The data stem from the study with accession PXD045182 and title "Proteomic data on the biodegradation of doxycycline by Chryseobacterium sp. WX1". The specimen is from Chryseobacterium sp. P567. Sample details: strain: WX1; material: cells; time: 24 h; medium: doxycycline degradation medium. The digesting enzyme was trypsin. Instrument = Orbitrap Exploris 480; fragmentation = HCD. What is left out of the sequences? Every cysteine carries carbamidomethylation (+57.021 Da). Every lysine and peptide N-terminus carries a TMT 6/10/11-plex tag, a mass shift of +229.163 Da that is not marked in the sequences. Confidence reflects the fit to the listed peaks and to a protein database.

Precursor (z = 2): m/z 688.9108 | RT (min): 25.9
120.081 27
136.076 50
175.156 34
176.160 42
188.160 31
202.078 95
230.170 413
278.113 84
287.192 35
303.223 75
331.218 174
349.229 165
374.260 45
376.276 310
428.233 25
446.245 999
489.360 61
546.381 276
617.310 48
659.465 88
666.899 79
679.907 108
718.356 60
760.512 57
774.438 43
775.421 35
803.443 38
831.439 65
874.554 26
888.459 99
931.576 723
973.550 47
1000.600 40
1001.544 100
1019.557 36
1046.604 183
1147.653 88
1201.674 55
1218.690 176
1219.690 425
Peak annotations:
376.276,y1
489.360,y2
659.465,y4
760.512,y5
874.554,y6
931.576,y7
446.245,b2
617.310,b4
718.356,b5
888.459,b7
1001.544,b8
1000.600,y8-H2O
428.233,b2-H2O
331.218,a1
973.550,a8
679.907,prec-H2O 2+
230.170,whole tag
Peptide call: ESGNTGIIK
Probability correct: 70%
Not ruled out: ESGNTIGIK [30%]
The peaks leave doubt about the order of one residue pair.